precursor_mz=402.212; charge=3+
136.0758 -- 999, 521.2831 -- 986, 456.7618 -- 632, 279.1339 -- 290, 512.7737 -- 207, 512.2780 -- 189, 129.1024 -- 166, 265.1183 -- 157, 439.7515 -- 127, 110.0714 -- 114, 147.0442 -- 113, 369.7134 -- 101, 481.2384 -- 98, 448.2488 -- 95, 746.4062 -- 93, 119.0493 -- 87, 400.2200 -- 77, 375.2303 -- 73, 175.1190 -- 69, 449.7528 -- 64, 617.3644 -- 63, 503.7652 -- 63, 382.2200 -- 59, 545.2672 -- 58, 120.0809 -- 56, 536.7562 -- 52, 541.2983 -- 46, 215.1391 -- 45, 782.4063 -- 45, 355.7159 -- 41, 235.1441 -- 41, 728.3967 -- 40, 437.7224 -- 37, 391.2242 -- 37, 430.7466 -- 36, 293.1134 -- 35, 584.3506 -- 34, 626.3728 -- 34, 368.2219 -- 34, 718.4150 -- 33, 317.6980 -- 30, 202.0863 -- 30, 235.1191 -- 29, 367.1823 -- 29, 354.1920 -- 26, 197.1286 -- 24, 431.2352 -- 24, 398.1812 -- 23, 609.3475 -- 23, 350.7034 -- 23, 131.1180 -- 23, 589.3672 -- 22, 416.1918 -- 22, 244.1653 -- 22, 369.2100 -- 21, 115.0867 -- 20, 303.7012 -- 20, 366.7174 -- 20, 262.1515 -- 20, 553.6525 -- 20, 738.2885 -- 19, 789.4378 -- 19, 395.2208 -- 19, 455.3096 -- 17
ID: YEIARRHPY (prob. 0.99)
Mods: none
Elemental formula: C55H81N17O14
Calculated monoisotopic mass: 1203.6149 Da
Explained intensity: 65%
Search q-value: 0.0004
Precursor neutral mass: 1203.614 Da
Residues whose order the peaks leave open: none
Fragment annotation:
136.0758 -- 999 "immonium Y", 521.2831 -- 986 "y8 2+", 456.7618 -- 632 "y7 2+", 279.1339 -- 290 "y2", 512.7737 -- 207 "y8-NH3 2+", 512.2780 -- 189 "b8 2+", 129.1024 -- 166 "none", 265.1183 -- 157 "a2", 439.7515 -- 127 "none", 110.0714 -- 114 "immonium H", 147.0442 -- 113 "none", 369.7134 -- 101 "none", 481.2384 -- 98 "none", 448.2488 -- 95 "y7-NH3 2+", 746.4062 -- 93 "none", 119.0493 -- 87 "none", 400.2200 -- 77 "y6 2+", 375.2303 -- 73 "none", 175.1190 -- 69 "none", 449.7528 -- 64 "none", 617.3644 -- 63 "none", 503.7652 -- 63 "b8-NH3 2+", 382.2200 -- 59 "none", 545.2672 -- 58 "none", 120.0809 -- 56 "none", 536.7562 -- 52 "none", 541.2983 -- 46 "none", 215.1391 -- 45 "none", 782.4063 -- 45 "y6-NH3", 355.7159 -- 41 "none", 235.1441 -- 41 "none", 728.3967 -- 40 "y5", 437.7224 -- 37 "none", 391.2242 -- 37 "none", 430.7466 -- 36 "none", 293.1134 -- 35 "b2", 584.3506 -- 34 "none", 626.3728 -- 34 "none", 368.2219 -- 34 "none", 718.4150 -- 33 "none", 317.6980 -- 30 "none", 202.0863 -- 30 "none", 235.1191 -- 29 "int(HP)", 367.1823 -- 29 "none", 354.1920 -- 26 "none", 197.1286 -- 24 "none", 431.2352 -- 24 "none", 398.1812 -- 23 "y3-H2O", 609.3475 -- 23 "none", 350.7034 -- 23 "none", 131.1180 -- 23 "none", 589.3672 -- 22 "none", 416.1918 -- 22 "y3", 244.1653 -- 22 "none", 369.2100 -- 21 "none", 115.0867 -- 20 "none", 303.7012 -- 20 "none", 366.7174 -- 20 "none", 262.1515 -- 20 "none", 553.6525 -- 20 "none", 738.2885 -- 19 "none", 789.4378 -- 19 "b6", 395.2208 -- 19 "b6 2+", 455.3096 -- 17 "none"

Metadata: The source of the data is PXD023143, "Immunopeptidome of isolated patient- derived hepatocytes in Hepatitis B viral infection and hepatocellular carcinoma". The sample derives from Homo sapiens. A protease was not used on the sample before the peptides were measured. The instrument in this experiment was Orbitrap Fusion Lumos; ions were fragmented by HCD.